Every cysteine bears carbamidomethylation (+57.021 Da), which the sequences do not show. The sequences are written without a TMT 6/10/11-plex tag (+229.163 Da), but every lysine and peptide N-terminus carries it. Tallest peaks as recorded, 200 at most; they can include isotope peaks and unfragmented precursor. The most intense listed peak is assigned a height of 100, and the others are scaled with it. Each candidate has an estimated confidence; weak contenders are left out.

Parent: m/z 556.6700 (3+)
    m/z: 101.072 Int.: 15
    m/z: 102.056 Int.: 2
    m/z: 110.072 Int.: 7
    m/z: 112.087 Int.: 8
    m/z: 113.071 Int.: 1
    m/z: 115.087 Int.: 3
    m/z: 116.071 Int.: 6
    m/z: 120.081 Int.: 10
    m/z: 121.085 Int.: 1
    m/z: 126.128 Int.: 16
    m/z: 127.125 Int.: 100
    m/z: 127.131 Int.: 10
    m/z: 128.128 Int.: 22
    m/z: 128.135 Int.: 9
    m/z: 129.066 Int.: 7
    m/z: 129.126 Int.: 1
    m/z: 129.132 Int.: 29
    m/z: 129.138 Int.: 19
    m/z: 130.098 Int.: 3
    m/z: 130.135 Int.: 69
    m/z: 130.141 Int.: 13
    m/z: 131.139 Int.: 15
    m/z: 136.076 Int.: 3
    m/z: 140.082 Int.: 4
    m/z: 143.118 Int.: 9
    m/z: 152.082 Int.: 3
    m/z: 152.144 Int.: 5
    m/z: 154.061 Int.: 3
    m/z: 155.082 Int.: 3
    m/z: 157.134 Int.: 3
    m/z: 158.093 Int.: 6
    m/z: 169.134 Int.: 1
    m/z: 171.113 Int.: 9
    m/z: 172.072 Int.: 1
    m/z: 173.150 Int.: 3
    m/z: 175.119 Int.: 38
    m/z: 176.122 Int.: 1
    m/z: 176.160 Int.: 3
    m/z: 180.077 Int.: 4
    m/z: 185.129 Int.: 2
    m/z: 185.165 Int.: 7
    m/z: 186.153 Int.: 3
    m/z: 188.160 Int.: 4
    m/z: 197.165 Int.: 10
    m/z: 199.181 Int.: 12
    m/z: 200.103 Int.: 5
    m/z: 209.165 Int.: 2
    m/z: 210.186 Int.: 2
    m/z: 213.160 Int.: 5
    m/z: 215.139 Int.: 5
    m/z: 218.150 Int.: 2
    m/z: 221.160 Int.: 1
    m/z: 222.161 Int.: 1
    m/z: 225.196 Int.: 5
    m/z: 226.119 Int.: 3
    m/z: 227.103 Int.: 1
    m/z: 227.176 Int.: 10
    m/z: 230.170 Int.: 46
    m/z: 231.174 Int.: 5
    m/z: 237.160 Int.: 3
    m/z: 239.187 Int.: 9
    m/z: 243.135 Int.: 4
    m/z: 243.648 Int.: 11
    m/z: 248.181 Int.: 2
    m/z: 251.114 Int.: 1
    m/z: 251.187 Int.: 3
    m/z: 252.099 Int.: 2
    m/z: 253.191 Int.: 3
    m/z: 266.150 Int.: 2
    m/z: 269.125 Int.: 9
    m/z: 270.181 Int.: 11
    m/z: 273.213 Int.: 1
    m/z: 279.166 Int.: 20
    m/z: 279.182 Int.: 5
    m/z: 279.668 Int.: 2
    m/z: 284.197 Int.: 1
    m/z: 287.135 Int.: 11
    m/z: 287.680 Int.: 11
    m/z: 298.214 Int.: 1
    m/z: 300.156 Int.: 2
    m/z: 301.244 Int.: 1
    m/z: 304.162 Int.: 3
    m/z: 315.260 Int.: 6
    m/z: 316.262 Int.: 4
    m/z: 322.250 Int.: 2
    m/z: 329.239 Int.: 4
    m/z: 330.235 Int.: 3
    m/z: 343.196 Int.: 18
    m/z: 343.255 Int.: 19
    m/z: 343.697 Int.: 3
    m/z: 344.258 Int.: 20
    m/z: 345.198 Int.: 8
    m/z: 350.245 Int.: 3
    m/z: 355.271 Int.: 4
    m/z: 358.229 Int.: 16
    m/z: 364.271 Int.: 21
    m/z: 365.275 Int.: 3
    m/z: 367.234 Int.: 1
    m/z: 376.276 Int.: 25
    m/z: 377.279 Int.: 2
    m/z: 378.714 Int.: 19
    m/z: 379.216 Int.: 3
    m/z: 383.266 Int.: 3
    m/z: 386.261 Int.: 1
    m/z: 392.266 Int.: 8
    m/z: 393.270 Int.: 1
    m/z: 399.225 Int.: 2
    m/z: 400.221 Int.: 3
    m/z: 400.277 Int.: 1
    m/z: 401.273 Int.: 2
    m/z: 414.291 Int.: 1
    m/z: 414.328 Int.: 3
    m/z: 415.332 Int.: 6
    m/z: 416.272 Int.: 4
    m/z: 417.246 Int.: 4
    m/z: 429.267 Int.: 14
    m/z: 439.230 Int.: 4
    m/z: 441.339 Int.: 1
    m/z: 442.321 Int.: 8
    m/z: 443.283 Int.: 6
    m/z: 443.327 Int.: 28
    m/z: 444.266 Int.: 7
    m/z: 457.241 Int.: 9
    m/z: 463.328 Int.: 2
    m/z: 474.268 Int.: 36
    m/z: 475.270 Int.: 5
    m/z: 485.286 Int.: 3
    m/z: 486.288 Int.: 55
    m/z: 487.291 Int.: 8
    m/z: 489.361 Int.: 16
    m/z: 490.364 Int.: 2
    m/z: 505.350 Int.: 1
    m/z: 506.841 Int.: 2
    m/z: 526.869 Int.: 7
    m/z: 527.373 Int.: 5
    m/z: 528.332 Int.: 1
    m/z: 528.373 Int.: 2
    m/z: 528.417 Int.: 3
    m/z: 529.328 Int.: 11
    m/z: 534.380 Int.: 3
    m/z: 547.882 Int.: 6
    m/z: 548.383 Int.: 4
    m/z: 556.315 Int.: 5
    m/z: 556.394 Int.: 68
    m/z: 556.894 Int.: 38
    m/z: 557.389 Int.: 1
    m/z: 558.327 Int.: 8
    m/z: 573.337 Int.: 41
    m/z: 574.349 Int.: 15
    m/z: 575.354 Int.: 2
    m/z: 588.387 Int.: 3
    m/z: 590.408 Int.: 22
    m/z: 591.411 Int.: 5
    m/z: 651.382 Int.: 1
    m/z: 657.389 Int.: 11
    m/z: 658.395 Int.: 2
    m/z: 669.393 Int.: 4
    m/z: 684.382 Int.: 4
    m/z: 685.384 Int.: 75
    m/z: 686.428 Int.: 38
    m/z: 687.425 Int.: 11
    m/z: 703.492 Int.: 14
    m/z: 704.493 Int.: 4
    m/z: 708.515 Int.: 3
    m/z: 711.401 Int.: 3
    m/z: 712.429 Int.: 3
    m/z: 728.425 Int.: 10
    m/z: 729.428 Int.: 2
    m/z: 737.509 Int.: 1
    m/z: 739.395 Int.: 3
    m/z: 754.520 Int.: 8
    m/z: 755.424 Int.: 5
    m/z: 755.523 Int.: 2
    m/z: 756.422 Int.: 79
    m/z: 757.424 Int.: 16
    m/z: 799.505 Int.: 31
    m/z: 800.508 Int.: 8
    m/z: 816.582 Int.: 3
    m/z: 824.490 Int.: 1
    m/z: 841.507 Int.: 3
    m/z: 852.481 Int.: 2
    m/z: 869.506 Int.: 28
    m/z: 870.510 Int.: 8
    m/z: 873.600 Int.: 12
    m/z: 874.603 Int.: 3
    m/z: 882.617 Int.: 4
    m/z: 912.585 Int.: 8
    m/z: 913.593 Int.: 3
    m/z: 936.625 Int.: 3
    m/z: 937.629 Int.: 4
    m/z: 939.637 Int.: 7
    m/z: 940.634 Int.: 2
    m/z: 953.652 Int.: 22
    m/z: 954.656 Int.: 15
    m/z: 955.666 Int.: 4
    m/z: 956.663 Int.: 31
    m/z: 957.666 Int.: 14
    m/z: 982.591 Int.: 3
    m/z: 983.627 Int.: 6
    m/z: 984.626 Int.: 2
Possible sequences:
1) QAGAQALILVGLER [90%]
PTMs: only the fixed ones
Chemical formula: C71[13C]4H131N20[15N]O21
Calculated mass: 1666.9933 Da
Precursor mass error: -3.1 ppm
Share of listed intensity explained: 56%
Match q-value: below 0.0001
Source protein: Collagen alpha-3(VI) chain (Col6a3, E9PWQ3)
Measured neutral mass: 1666.988 Da
Assignments:
| m/z | ion |
|---|---|
| 127.125 | reporter ion |
| 756.422 | b6 |
| 685.384 | b5 |
| 130.135 | reporter ion |
| 486.288 | b3 |
| 230.170 | whole tag |
| 573.337 | y5 |
| 686.428 | y6 |
| 175.119 | y1 |
| 474.268 | y4 |
| 799.505 | y7 |
| 129.132 | reporter ion |
| 869.506 | b7 |
| 128.128 | reporter ion |
| 129.138 | reporter ion |
| 757.424 | b6 M+1 |
| 126.128 | reporter ion |
| 358.229 | b1 |
| 131.139 | reporter ion |
| 101.072 | Q immonium |
| 429.267 | b2 |
| 130.141 | reporter ion |
| 199.181 | internal LI-CO |
| 270.181 | internal LVG |
| 287.135 | y2-NH3 |
| 657.389 | a5 |
| 127.131 | reporter ion |
| 728.425 | a6 |
| 227.176 | internal LI |
| 143.118 | internal GL-CO |
| 457.241 | y4-NH3 |
| 128.135 | reporter ion |
| 171.113 | internal GL |
| 870.510 | b7 M+1 |
| 912.585 | y8 |
| 112.087 | R-NH3 immonium |
| 487.291 | b3 M+1 |
| 800.508 | y7 M+1 |
| 129.066 | internal AG |
| 185.165 | internal LV-CO |
| 158.093 | y1-NH3 |
| 983.627 | y9 |
| 200.103 | internal AQ |
| 213.160 | internal LV |
| 215.139 | internal LE-CO |
| 231.174 | whole tag M+1 |
| 475.270 | y4 M+1 |
| 417.246 | y3 |
| 243.135 | internal LE |
| 669.393 | y6-NH3 |
| 841.507 | a7 |
| 157.134 | internal AL-CO |
| 400.221 | y3-NH3 |
| 982.591 | b8 |
| 739.395 | b6-NH3 |
| 304.162 | y2 |
| 330.235 | a1 |
| 383.266 | internal ILVG |
| 913.593 | y8 M+1 |
| 185.129 | internal AL |
| 984.626 | y9 M+1 |
| 852.481 | b7-NH3 |
| 102.056 | E immonium |
| 729.428 | a6 M+1 |
| 401.273 | a2 |
| 300.156 | internal GLE |
| 399.225 | internal VGLE |
| 658.395 | a5 M+1 |
| 176.122 | y1 M+1 |
| 129.126 | reporter ion |
| 298.214 | internal ALI |

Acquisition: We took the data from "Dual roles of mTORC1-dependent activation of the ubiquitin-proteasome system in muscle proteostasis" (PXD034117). The biological material was derived from Mus musculus. Conditions of this sample: material: skeletal muscle. Proteins were subjected to digestion with trypsin. The instrument used was Q Exactive HF.